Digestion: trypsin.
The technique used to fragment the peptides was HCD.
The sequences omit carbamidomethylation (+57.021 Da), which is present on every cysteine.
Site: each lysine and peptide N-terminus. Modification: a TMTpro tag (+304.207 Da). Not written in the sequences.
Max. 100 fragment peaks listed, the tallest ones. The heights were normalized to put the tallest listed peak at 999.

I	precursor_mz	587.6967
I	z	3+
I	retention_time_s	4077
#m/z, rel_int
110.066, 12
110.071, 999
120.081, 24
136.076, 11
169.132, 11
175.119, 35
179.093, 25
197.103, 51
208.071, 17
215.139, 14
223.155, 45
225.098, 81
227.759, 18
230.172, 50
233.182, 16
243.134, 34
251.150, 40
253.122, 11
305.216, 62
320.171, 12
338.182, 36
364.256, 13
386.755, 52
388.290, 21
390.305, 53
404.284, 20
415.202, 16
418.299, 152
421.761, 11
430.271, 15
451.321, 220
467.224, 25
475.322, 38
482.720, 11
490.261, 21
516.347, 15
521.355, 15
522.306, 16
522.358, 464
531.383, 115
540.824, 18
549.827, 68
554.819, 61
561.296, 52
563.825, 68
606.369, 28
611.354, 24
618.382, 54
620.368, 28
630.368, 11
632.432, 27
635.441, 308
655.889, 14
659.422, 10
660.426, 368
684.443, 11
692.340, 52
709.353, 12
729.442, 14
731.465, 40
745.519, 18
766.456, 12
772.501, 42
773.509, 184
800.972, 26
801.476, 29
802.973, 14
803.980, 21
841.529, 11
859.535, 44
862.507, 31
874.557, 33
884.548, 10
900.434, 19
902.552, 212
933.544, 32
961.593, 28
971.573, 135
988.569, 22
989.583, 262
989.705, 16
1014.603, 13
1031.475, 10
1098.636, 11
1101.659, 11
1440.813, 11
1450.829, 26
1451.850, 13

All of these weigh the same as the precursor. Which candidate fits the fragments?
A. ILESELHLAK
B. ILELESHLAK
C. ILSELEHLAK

B.

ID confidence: very high, 99%
Labelled peaks: immonium H at 110.071, internal SH-CO at 197.103, internal LE-CO at 215.139, internal HL-CO at 223.155, internal SH at 225.098, internal LE at 243.134, internal HL at 251.150, intact tag at 305.216, internal SHL-H2O at 320.171, internal SHL at 338.182, y4²⁺ at 386.755, a1 at 390.305, b1 at 418.299, y5-NH3²⁺ at 421.761, y5²⁺ at 430.271, y1 at 451.321, internal LESH at 467.224, y2 at 522.358, b2 at 531.383, b7-H2O²⁺ at 554.819, b7²⁺ at 563.825, b8²⁺ at 620.368, a3 at 632.432, y3 at 635.441, b9²⁺ at 655.889, b3 at 660.426, a4 at 745.519, y4 at 772.501, b4 at 773.509, y5-H2O at 841.529, y5 at 859.535, a5 at 874.557, b5-H2O at 884.548, b5 at 902.552, a6 at 961.593, b6-H2O at 971.573, y6 at 988.569, b6 at 989.583, y7 at 1101.659